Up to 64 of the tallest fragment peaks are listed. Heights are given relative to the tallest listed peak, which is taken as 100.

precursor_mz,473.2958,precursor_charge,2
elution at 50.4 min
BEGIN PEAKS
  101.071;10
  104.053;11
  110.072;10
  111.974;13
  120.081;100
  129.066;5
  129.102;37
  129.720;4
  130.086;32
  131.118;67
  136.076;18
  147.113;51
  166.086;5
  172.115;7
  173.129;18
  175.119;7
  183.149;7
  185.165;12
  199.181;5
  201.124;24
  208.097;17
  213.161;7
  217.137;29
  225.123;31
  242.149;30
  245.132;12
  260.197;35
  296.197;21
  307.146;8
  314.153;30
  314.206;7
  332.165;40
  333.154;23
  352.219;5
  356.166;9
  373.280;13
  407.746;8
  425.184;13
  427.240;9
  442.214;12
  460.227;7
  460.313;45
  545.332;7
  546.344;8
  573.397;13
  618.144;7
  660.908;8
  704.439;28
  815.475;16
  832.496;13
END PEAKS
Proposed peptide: IQMISLLK (confidence 99%)
Modified residues: none
Chemical formula: C43H80N10O11S
Theoretical neutral mass: 944.5729 Da
Explained intensity: 50%
Measured neutral mass: 944.577 Da
Order taken from the database: none
Peak identities: 147.113 [y1]; 460.313 [y4]; 332.165 [int. MIS]; 129.102 [y1-H2O]; 260.197 [y2]; 130.086 [y1-NH3]; 225.123 [b2-NH3]; 242.149 [b2]; 314.153 [int. MIS-H2O]; 704.439 [y6]; 296.197 [int. ISL-H2O]; 815.475 [y7-NH3]; 573.397 [y5]; 832.496 [y7]; 373.280 [y3]; 104.053 [immonium M]; 101.071 [immonium Q]; 356.166 [b3-NH3]; 407.746 [y7-H2O 2+]; 314.206 [int. ISL]

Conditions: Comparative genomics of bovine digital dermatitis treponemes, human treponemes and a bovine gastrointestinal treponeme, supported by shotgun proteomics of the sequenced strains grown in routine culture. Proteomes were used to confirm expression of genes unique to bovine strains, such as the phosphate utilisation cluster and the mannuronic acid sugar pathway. The sample: organism: Treponema pedis; material: cell pellet. Peptides were generated by digestion with trypsin. The mass spectrometer was Q Exactive.